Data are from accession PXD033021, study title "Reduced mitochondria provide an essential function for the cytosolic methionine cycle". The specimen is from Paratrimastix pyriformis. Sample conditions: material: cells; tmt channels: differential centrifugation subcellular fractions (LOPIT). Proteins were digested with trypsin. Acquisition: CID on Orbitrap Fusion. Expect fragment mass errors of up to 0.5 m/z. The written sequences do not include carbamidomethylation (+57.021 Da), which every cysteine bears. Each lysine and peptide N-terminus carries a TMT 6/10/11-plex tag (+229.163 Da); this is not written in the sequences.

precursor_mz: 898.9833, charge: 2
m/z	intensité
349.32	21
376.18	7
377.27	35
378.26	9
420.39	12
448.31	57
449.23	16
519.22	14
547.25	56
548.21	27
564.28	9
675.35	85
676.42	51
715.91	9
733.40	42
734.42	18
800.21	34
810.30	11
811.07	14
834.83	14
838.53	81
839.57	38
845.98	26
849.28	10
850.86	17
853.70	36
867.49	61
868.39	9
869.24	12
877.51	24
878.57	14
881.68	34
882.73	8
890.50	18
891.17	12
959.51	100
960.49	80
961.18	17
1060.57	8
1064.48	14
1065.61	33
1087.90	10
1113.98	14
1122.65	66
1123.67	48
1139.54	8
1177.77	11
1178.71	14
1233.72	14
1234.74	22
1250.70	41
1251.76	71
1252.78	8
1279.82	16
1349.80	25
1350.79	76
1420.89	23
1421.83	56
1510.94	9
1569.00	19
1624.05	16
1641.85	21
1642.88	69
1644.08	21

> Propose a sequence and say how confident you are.
FAVQYPELTACLR, 0.99

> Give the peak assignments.
349.32 [a1] | 377.27 [b1] | 378.26 [b1 isotope] | 420.39 [a2] | 448.31 [y3 or b2] | 519.22 [y4] | 547.25 [b3] | 548.21 [b3 isotope] | 675.35 [y11++ or b4] | 733.40 [y6] | 734.42 [y6 isotope] | 838.53 [b5] | 839.57 [b5 isotope] | 959.51 [y8] | 1064.48 [b7] | 1122.65 [y9] | 1123.67 [y9 isotope] | 1177.77 [b8] | 1233.72 [y10-NH3] | 1250.70 [y10] | 1349.80 [b10 or y11] | 1420.89 [y12]

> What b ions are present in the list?
b1, b3, b5, b7 and b8.

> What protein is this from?
HECT E3 ubiquitin ligase (PAPYR_1323, A0ABQ8UTH5), residues 4312 to 4324.

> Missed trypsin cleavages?
No.

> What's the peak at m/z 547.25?
m/z 547.25 is due to b3, that is, the first 3 residues (FAV), charge 1+.